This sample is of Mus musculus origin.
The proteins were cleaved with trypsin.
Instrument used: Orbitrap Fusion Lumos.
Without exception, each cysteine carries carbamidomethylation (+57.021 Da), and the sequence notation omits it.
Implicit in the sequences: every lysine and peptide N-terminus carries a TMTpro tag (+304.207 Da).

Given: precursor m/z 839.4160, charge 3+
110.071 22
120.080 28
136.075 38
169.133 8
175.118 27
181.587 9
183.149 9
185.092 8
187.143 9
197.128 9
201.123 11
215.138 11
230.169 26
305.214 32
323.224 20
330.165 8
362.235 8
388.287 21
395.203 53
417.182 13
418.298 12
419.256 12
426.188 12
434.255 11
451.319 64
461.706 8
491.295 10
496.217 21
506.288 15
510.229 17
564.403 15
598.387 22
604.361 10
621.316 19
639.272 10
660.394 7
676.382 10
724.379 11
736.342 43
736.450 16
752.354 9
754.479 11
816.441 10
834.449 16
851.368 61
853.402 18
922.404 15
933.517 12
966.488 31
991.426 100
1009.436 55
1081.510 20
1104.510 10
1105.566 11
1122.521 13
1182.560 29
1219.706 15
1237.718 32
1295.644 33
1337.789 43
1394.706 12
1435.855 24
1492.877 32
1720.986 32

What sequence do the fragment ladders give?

The 3+ precursor ion, m/z 839.4160, has neutral mass 2515.226 Da.

y series | from C-terminus | start H2O + H+ (19.018):
y1 175.118: +156.100 = R
y3 395.203: +220.085 = maybe G + Y; order not shown
y4 510.229: +115.026 = D
y5 639.272: +129.043 = E
y6 752.354: +113.082 = L/I
y7 853.402: +101.048 = T
y8 966.488: +113.086 = L/I
y9 1081.510: +115.022 = D
y10 1182.560: +101.050 = T
y11 1295.644: +113.084 = L/I
y12 1394.706: +99.062 = V
Delta (MH+ - last y): 1121.53 = an unread stretch

b ladder, read from the N-terminal end, beginning with a proton (1.007):
b1 362.235: +361.228 = G with the terminal +304.21
b2 419.256: +57.021 = G
b3 506.288: +87.032 = S
b4 621.316: +115.028 = D
b5 736.342: +115.026 = maybe D
b6 851.368: +115.026 = D
b7 922.404: +71.036 = A
b8 1009.436: +87.032 = S
b9 1122.521: +113.085 = L/I

The steps fix GGSD<115.026>DASLVLTDLTLED<220.085>R, where a mass stands for residues that they leave open. Mass does not tell L from I, so L stands for either.

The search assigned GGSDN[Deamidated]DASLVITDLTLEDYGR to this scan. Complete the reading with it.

The gap of 115.026 is N[Deamidated], calculated 115.027.
The gap of 220.085 is YG, calculated 220.085.
The peptide's calculated mass is 2515.225 Da.

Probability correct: 99%
Identified fragments:
b8-H2O: 991.43
b6: 851.37
b8: 1009.44
y3: 395.20
b5: 736.34
imm. Y: 136.08
y11: 1295.64
intact tag: 305.21
y8: 966.49
y10: 1182.56
y1: 175.12
y9: 1081.51
b4: 621.32
y7: 853.40
y4: 510.23
b3: 506.29
b7: 922.40
b9: 1122.52
y12: 1394.71
b2: 419.26
IT internal: 215.14
SL internal: 201.12
y5: 639.27
b9-H2O: 1104.51
IT-CO internal: 187.14
IT-H2O internal: 197.13
y6: 752.35
ITD internal: 330.17
b1: 362.24